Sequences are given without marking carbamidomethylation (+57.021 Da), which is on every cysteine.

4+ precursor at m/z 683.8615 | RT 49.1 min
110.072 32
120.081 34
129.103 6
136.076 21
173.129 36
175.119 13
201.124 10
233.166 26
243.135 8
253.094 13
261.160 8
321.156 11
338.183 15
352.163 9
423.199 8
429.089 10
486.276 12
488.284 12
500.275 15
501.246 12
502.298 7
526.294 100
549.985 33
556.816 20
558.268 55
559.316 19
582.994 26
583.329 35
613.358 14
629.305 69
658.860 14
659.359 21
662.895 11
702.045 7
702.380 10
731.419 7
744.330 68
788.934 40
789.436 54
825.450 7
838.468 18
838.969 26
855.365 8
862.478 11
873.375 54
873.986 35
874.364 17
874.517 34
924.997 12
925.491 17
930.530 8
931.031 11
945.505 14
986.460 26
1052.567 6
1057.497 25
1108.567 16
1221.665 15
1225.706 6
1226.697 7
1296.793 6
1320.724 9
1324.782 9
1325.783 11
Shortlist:
1. FLSVRGTTHLLVHDVALEDAGYYR, probability 99%
Mods: none
Molecular formula: C124H190N34O36
Calculated monoisotopic mass: 2731.4082 Da
Bond coverage: 17 of 23
From protein: Interleukin-1 receptor type 2 (IL1R2, P27930)
Organism: Homo sapiens
Precursor neutral mass: 2731.417 Da
Residues whose order the peaks leave open: F1-L2, S3-T8
Ions assigned: [(175.119, "y1"), (338.183, "y2"), (501.246, "y3"), (558.268, "y4"), (629.305, "y5"), (744.330, "y6"), (873.375, "y7"), (986.460, "y8"), (1057.497, "y9"), (261.160, "b2"), (862.478, "b8"), (500.275, "b9^2"), (556.816, "b10^2"), (1225.706, "b11"), (613.358, "b11^2"), (1324.782, "b12"), (662.895, "b12^2"), (731.419, "b13^2"), (788.934, "b14^2"), (526.294, "b14^3"), (838.468, "b15^2"), (559.316, "b15^3"), (873.986, "b16^2"), (582.994, "b16^3"), (930.530, "b17^2"), (1052.567, "b19^2"), (702.045, "b19^3"), (321.156, "y2-17"), (855.365, "y7-18"), (233.166, "a2"), (173.129, "internal LS-28"), (201.124, "internal LS"), (243.135, "internal LE"), (253.094, "internal HD"), (352.163, "internal VHD"), (423.199, "internal HDVA"), (110.072, "Imm-H"), (120.081, "Imm-F"), (136.076, "Imm-Y"), (583.329, "b16^3 isotope"), (702.380, "b19^3 isotope"), (789.436, "b14^2 isotope"), (838.969, "b15^2 isotope"), (931.031, "b17^2 isotope"), (1325.783, "b12 isotope")]

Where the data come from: The biological material was derived from Homo sapiens. Digestion of the proteins employed trypsin. Peptides were fragmented with HCD.